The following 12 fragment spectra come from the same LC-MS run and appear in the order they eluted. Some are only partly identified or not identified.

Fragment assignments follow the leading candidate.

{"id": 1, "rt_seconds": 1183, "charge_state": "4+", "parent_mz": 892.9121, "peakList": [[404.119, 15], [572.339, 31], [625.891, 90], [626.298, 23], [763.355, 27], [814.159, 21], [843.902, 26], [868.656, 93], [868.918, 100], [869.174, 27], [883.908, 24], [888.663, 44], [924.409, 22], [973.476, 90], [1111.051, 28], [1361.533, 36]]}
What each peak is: y5 (572.339) | y8 +GQS(ph) (924.409) | b12++ (626.298) | b18++ (973.476) | y15-H3PO4++ (763.355) | prec-NH3++++ (888.663)
Leading candidate: AQQNTDKDAAAHLQTSHKPSAEDAEGQS(ph)PLSQK
Estimated probability: 0.60

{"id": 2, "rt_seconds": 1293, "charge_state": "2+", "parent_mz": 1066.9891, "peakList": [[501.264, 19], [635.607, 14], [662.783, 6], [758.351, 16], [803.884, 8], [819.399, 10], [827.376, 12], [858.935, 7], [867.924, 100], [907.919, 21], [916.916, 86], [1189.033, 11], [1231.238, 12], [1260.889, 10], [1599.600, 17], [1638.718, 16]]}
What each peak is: y4 (501.264) | y6 +PC(cam) (758.351) | y15 (1638.718) | y17++ +PP (916.916) | y7-H3PO4 (827.376) | y16-H3PO4++ (819.399) | y17-H3PO4++ (867.924) | y17-H2O++ (907.919)
Leading candidate: AQTPPGPSLSGSKS(ph)PC(cam)PQEK
Estimated probability: 0.70
Other candidates: AQTPPGPSLSGS(ph)KSPC(cam)PQEK - 0.10; AQTPPGPSLS(ph)GSKSPC(cam)PQEK - 0.05; AQTPPGPS(ph)LSGSKSPC(cam)PQEK - 0.05
The peaks do not settle the modification site.
From protein: Serine/arginine repetitive matrix protein 2 (SRRM2, Q9UQ35) | Location: 1001-1020 | Protein's organism: Homo sapiens

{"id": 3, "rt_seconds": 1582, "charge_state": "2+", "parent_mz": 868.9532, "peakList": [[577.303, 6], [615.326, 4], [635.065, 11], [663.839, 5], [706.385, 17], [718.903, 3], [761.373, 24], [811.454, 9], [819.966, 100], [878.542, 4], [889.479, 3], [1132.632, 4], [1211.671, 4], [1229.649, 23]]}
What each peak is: y5 (577.303) | y7 +PS (761.373) | y8 +K (889.479) | y12 (1229.649) | y12++ (615.326) | y14-H3PO4++ (706.385) | b9-H3PO4 (878.542) | prec-H3PO4++ (819.966)
Leading candidate: KVLS(ph)PTAAKPSPFEGK
Estimated probability: 0.90
Mods: phosphorylation on S4 | Elemental formula: C76H126N19O25P | From protein: Serine/threonine-protein phosphatase 1 regulatory subunit 10 (PPP1R10, Q96QC0) | Location: 310-325 | Protein's organism: Homo sapiens | Order taken from the database: K1-S4, P5-A8, P10-S11, P12-K16

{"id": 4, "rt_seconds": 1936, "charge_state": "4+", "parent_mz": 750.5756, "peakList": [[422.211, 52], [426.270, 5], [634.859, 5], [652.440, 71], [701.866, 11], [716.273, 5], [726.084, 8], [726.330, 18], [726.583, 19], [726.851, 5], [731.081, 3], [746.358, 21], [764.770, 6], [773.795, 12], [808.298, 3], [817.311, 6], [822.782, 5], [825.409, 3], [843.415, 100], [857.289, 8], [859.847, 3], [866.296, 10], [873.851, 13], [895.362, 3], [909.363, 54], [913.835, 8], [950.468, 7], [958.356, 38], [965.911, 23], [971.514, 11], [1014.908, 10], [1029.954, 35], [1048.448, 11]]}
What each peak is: y6 (746.358) | y7 +P (843.415) | y7++ (422.211) | y8 +K (971.514) | y11++ +LAI (634.859) | b13++ (822.782) | b14++ +S (866.296) | b16++ +LA (958.356) | b17++ +I (1014.908) | y7-H2O (825.409) | b12-H3PO4++ (716.273) | b13-H3PO4++ (773.795) | b14-H3PO4++ (817.311) | b14-H2O++ (857.289) | b15-H3PO4++ (873.851) | b15-H2O++ (913.835) | b16-H3PO4++ (909.363) | b17-H3PO4++ (965.911) | b18-H3PO4++ (1029.954) | prec-H3PO4++++ (726.084) | prec-H3PO4++++ iso1 (726.330) | prec-H3PO4++++ iso2 (726.583)
Leading candidate: REDS(ph)MEDRGEEDDSLAIKPPQQMSR
Estimated probability: 0.90
Mods: phosphorylation on S4 | Elemental formula: C116H192N37O50PS2 | Order taken from the database: R1-D13, L15-A16, P20-R25

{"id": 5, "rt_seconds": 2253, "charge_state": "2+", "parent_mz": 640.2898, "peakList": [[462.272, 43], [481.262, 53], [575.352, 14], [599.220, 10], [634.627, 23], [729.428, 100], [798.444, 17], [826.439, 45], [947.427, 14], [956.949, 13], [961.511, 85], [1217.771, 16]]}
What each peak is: y4 (462.272) | y5 +I (575.352) | y7 +PG (729.428) | y8-H3PO4 (798.444) | y9-H3PO4 (961.511) | y9-H3PO4++ (481.262)
Leading candidate: GYYS(ph)PGIVSTR
Estimated probability: 0.99
Mods: phosphorylation on S4 | Elemental formula: C54H83N14O20P | From protein: General transcription factor 3C polypeptide 1 (GTF3C1, Q12789) | Location: 1650-1660 | Protein's organism: Homo sapiens | Order taken from the database: G1-S4, P5-G6, V8-R11

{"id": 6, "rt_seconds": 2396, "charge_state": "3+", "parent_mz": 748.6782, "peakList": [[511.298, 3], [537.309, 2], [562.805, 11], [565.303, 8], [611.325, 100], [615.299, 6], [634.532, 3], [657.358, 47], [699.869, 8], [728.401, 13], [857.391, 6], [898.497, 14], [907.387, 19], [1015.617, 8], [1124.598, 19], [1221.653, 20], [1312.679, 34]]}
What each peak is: y7 (657.358) | y8 +A (728.401) | y10 +GL (898.497) | y12 +PE (1124.598) | y12++ (562.805) | y13 +P (1221.653) | y13++ (611.325) | int. PPEGLA (565.303)
Leading candidate: SQGGGDGVS(ph)PTPPEGLAPGVEAGK
Estimated probability: 0.45
Other candidates: S(ph)QGGGDGVSPTPPEGLAPGVEAGK - 0.10
The peaks do not settle the modification site.

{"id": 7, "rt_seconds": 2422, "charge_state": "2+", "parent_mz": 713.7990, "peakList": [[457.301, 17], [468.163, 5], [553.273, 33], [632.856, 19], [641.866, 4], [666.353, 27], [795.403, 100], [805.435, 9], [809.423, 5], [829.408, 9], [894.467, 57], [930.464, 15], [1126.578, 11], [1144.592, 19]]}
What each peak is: y4 (553.273) | y5 +L (666.353) | y6 +E (795.403) | y7 +V (894.467)
Leading candidate: SDS(ph)YVELSQYR
Estimated probability: 0.40
Other candidates: S(ph)DSYVELSQYR - 0.40; SDSY(ph)VELSQYR - 0.05
The peaks do not settle the modification site.
From protein: Nuclear cap-binding protein subunit 2 (NCBP2, P52298) | Location: 11-21 | Protein's organism: Homo sapiens

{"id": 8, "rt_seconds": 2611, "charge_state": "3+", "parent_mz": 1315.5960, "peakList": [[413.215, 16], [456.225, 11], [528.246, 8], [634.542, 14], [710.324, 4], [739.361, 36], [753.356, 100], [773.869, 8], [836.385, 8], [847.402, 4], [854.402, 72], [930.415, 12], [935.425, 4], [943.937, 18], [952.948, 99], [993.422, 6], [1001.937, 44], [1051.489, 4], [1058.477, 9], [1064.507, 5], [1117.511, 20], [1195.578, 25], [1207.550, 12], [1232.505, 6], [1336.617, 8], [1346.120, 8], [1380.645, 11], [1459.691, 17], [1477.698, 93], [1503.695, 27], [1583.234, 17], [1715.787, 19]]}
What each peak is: y3 +HEK (413.215) | y4 +D (528.246) | y6 +PQ (753.356) | y7 +T (854.402) | y10 +NQV (1195.578) | y12 +GQ (1380.645) | y13 +P (1477.698) | y13++ (739.361) | y18++ (1001.937) | y7-H2O (836.385) | y9-NH3 (1064.507) | y13-H2O (1459.691) | y14-H3PO4++ (773.869) | y15-H3PO4++ (847.402) | y18-H3PO4++ (952.948) | y18-NH3++ (993.422) | y22-H3PO4++ (1117.511) | y30-H3PO4++ (1503.695)
Leading candidate: QVPVMQGTGMQGASIQGGSQPGGFS(ph)PGQNQVTPQDHEK
Estimated probability: 0.90
Mods: phosphorylation on S25 | Elemental formula: C161H255N50O60PS2 | From protein: Cleavage stimulation factor subunit 2 (CSTF2, P33240) | Location: 500-537 | Protein's organism: Homo sapiens | Order taken from the database: Q1-Q20, P21-S25, G27-Q28, N29-V31, P33-Q34, H36-K38

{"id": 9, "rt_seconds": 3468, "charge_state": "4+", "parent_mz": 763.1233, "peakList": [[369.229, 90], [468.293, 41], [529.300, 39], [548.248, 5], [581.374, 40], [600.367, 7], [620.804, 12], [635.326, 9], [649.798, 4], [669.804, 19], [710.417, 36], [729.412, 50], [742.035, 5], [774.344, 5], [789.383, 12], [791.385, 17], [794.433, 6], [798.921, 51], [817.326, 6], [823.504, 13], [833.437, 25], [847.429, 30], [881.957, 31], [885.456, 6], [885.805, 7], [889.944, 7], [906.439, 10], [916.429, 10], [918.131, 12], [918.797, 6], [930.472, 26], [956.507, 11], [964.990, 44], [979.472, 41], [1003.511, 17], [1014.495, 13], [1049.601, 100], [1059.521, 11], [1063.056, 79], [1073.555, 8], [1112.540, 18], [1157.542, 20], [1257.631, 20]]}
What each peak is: y3 +PPR (369.229) | y4 +V (468.293) | y5 +L (581.374) | y6 +E (710.417) | y7 +L (823.504) | y9 +PE (1049.601) | y14++ (798.921) | y17++ +PPS(ph) (979.472) | y20+++ +PVS(ph) (774.344) | b6 (600.367) | b7 +E (729.412) | y15-H3PO4++ (833.437) | y16-H3PO4++ (881.957) | y17-H3PO4++ (930.472) | int. PPHTD (548.248)
Leading candidate: SLTGKLEPVS(ph)PPS(ph)PPHTDPELELVPPR
Estimated probability: 0.90
Mods: phosphorylation on S10 and phosphorylation on S13 | Elemental formula: C130H211N33O47P2 | From protein: Nuclear receptor corepressor 2 (NCOR2, Q9Y618) | Location: 140-166 | Protein's organism: Homo sapiens | Order taken from the database: S1-L6, P8-S10, P11-S13, P14-D18, P19-E20, P25-R27

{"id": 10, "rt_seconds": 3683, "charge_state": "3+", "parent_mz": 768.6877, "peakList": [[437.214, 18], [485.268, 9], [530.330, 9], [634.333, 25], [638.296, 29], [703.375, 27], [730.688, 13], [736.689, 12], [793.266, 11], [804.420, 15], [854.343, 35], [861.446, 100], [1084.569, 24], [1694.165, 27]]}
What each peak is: y5 (485.268) | y7 +FA (703.375) | y8 +T (804.420) | y9 +G (861.446) | b7 (854.343)
Leading candidate: SSRS(ph)QLDLFDDVGTFASGPPK
Estimated probability: 0.30
Other candidates: SS(ph)RSQLDLFDDVGTFASGPPK - 0.30; S(ph)SRSQLDLFDDVGTFASGPPK - 0.30
The peaks do not settle the modification site.
From protein: ADP-ribosylation factor GTPase-activating protein 2 (ARFGAP2, Q8N6H7) | Location: 337-357 | Protein's organism: Homo sapiens

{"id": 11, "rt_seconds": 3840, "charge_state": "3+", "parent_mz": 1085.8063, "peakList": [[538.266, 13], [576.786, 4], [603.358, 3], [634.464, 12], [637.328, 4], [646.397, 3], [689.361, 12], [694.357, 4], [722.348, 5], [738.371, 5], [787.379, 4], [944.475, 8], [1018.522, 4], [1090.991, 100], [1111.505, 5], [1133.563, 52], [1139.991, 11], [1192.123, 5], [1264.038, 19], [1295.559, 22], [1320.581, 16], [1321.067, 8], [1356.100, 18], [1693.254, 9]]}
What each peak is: y4 (538.266) | y5 +V (637.328) | y6 +T (738.371) | y9 +DEE (1111.505) | b5 (603.358) | b9 (1018.522) | b10 +D (1133.563) | y11-H3PO4 (1295.559) | b13-NH3++ (722.348) | b14-H2O++ (787.379)
Leading candidate: RYGLLANTEDPTEMASLDS(ph)DEETVFESR
Estimated probability: 0.40
Other candidates: RYGLLANTEDPTEMAS(ph)LDSDEETVFESR - 0.25; RYGLLANTEDPT(ph)EMASLDSDEETVFESR - 0.20
The peaks do not settle the modification site.
From protein: Protein FAM174C (FAM174C, Q9BVV8) | Location: 102-129 | Protein's organism: Homo sapiens

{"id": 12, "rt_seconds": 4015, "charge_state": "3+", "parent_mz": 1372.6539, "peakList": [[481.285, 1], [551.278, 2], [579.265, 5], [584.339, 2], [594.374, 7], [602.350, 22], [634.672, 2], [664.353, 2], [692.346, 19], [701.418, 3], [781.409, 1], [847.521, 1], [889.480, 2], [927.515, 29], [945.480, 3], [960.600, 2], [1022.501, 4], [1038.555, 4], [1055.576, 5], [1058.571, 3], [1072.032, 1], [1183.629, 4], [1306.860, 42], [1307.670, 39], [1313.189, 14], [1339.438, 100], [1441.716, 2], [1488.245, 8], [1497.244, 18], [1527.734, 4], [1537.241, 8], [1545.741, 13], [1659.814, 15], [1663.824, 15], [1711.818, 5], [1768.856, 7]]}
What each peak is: y6 (602.350) | y7 +V (701.418) | y9 +PE (927.515) | y10 +Q (1055.576) | b5 (579.265) | b6 +L (692.346) | b9 +PGV (945.480) | b10 +L (1058.571) | y6-H2O (584.339) | y10-NH3 (1038.555) | y16-H3PO4 (1768.856) | y18-H3PO4++ (1022.501) | y19-H3PO4++ (1072.032) | y28-H3PO4++ (1537.241) | y31-H3PO4++ (1663.824) | b5-H3PO4 (481.285) | b6-H3PO4 (594.374) | b9-H3PO4 (847.521) | b10-H3PO4 (960.600) | b18-H3PO4++ (889.480) | a6 (664.353)
Leading candidate: RAS(ph)AILPGVLGSETLSNEVFQES(ph)EEEKQPEVPSSLAK
Estimated probability: 0.85
Mods: phosphorylation on S3 and phosphorylation on S23 | Elemental formula: C171H281N45O68P2 | From protein: Protein Niban 1 (NIBAN1, Q9BZQ8) | Location: 600-636 | Protein's organism: Homo sapiens | Order taken from the database: R1-I5, P7-V9, G11-K27, P29-E30, P32-K37

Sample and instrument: Material from Homo sapiens was analysed. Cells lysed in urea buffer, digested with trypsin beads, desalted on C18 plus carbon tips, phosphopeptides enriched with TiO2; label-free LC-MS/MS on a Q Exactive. Proteins were digested with trypsin. For these measurements the instrument was Q Exactive.